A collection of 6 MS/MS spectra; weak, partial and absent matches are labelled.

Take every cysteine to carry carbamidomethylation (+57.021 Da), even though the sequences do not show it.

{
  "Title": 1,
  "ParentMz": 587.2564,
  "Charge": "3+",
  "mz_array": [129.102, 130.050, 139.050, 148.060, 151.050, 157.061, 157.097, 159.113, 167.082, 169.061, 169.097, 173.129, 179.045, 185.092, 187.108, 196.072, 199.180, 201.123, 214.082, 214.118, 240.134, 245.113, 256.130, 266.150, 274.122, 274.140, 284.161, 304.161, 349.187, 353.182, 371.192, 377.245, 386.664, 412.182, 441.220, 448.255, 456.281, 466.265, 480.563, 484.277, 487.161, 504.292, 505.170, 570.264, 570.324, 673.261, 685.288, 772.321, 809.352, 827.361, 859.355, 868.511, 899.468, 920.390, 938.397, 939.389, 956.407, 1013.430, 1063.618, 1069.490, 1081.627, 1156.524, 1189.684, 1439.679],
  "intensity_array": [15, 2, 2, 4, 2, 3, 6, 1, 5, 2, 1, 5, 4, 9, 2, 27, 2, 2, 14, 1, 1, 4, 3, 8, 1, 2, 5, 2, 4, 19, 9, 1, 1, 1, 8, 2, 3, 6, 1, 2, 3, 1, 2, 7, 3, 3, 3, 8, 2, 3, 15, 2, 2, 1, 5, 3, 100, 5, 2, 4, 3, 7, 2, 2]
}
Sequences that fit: no confident match

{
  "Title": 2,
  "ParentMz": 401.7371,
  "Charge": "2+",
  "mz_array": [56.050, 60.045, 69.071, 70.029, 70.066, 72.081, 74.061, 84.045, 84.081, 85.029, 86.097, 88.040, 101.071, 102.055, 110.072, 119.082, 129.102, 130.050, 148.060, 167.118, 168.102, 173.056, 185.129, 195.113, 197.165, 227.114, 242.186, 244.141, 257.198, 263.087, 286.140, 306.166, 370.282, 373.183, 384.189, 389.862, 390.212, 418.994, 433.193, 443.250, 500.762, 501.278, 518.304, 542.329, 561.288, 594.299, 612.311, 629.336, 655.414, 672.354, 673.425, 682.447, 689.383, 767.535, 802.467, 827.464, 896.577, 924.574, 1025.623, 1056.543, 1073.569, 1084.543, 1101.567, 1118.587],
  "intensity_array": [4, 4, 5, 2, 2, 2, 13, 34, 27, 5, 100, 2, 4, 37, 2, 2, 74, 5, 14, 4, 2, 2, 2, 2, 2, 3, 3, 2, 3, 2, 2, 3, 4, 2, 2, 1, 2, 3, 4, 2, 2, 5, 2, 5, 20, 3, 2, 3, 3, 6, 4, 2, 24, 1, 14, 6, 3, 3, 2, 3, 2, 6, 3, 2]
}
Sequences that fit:
  IKKIGDE: 85%
Formula: C35H63N9O12 | Error: +0.0 ppm | Order taken from the database: I4-G5
Fragment ions: 148.060 -> y1; 263.087 -> y2; 433.193 -> y4; 561.288 -> y5; 689.383 -> y6; 242.186 -> b2; 370.282 -> b3; 655.414 -> b6; 130.050 -> y1-18; 672.354 -> y6-17; 802.467 -> precursor; 286.140 -> int(IGD); 84.045 -> immonium E-18; 84.081 -> immonium K-17; 86.097 -> immonium L/I; 88.040 -> immonium D; 102.055 -> immonium E

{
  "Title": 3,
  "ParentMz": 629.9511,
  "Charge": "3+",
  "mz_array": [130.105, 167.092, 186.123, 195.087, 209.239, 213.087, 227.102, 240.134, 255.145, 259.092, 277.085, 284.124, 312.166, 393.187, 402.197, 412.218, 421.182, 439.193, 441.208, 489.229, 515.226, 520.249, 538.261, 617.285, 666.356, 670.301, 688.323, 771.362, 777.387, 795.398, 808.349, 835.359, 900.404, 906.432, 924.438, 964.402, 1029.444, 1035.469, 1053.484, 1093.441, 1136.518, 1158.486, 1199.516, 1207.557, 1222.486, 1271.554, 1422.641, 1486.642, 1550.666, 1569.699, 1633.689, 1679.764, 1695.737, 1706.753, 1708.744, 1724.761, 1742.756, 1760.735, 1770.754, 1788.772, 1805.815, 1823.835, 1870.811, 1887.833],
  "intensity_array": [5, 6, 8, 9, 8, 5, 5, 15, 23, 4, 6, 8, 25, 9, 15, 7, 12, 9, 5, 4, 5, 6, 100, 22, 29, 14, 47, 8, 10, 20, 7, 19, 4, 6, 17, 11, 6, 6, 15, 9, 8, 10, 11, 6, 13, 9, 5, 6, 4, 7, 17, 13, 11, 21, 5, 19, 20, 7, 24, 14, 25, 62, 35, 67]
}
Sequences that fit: no reliable match

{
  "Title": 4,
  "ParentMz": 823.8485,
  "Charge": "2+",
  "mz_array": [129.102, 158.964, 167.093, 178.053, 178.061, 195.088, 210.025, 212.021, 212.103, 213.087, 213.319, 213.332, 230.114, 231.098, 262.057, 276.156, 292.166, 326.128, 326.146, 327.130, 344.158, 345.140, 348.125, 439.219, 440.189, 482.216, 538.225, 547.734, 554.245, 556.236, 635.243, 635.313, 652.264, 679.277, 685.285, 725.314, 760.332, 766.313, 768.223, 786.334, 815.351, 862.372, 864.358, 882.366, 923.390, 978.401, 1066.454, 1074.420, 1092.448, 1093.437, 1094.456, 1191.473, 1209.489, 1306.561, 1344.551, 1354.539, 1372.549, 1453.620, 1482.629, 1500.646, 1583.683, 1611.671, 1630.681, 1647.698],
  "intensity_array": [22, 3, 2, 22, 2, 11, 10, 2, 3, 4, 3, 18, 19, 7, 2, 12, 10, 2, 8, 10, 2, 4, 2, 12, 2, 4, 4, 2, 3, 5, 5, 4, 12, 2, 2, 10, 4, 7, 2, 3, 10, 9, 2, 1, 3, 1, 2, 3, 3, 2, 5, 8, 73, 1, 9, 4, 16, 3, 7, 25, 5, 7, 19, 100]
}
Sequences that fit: unknown

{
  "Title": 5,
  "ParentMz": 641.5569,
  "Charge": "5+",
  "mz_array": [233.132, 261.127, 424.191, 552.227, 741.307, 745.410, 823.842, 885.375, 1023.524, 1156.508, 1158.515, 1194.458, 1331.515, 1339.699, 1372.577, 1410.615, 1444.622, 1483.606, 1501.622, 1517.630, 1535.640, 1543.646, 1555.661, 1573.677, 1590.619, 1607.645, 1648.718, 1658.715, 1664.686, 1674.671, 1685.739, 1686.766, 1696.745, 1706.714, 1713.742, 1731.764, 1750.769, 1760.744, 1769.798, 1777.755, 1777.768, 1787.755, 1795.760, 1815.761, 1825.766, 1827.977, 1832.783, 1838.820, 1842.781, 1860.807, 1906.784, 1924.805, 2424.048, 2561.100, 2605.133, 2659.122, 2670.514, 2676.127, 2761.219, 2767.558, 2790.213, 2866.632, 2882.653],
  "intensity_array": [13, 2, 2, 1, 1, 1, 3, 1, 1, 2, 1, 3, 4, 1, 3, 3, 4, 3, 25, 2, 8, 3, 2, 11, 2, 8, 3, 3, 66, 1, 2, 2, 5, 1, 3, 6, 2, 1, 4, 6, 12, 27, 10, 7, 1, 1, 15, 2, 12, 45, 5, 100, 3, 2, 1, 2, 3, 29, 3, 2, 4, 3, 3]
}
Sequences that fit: none found

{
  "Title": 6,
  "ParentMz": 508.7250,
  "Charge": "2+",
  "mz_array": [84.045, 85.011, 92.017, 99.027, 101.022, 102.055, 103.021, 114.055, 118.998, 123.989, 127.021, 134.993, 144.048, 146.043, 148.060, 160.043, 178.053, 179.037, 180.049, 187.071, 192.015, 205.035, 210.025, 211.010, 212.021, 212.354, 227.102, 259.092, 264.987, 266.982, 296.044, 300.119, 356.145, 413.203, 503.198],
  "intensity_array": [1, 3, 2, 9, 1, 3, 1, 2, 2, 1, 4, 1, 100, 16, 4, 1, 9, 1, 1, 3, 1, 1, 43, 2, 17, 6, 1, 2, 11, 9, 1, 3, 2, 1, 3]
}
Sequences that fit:
  [Acetyl]-AGELTPEEE: 75%
Fragment ions: 148.060 -> y1; 503.198 -> y4; 114.055 -> b1; 300.119 -> b3; 413.203 -> b4; 259.092 -> y2-18; 84.045 -> immonium E-18; 102.055 -> immonium E

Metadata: Sample from Homo sapiens. Proteolysis was carried out with Glu-C. The instrument used was Q Exactive. Charge deconvolution was applied to those fragments whose charge was readable.